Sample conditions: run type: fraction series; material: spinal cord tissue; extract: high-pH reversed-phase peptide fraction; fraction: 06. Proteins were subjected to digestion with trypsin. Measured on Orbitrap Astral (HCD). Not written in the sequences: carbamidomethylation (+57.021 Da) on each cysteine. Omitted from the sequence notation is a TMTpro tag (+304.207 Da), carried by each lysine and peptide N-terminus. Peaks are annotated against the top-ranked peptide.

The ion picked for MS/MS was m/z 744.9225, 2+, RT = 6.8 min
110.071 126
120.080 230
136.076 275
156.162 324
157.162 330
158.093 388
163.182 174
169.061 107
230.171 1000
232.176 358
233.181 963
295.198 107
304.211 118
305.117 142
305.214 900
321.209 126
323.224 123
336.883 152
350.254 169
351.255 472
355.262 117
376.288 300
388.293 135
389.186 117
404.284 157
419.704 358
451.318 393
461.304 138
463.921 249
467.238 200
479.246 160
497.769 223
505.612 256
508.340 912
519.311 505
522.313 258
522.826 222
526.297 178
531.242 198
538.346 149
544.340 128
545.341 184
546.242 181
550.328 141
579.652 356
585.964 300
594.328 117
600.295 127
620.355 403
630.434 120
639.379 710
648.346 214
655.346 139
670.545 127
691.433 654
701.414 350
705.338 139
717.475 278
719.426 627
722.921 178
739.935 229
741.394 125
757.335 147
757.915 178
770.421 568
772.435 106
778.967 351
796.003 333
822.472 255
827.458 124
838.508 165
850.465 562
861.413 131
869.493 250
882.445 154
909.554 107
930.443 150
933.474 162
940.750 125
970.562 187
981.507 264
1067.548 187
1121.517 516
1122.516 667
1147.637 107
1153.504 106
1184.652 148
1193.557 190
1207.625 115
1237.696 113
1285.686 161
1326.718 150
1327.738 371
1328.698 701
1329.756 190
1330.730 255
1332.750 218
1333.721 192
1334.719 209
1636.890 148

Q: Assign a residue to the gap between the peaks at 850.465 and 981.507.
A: Gap of 131.042 observed, consistent with residue mass 131.040 for methionine (M).

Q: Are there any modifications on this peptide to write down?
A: No reportable modification.

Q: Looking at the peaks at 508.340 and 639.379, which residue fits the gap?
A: Spacing 131.039 -> methionine (M), residue mass 131.040.

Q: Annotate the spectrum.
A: y1 +K at 451.318, y2 +G at 508.340, y3 +M at 639.379, y4 +M at 770.421, y5 +V at 869.493, b1 +V at 404.284, b2 +D at 519.311, b3 +T at 620.355, b4 +V at 719.426, b5 +M at 850.465, b6 +M at 981.507, y7-18 at 1067.548, b4-18 at 701.414, a1 at 376.288, a4 at 691.433, a5 at 822.472, cleaved tag at 305.214

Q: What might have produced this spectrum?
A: VDTVMMGK, probability 0.99

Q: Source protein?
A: Nesprin-1 (SYNE1, Q8NF91), residues 3738 to 3745.

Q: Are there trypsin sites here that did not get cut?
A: Count: 0.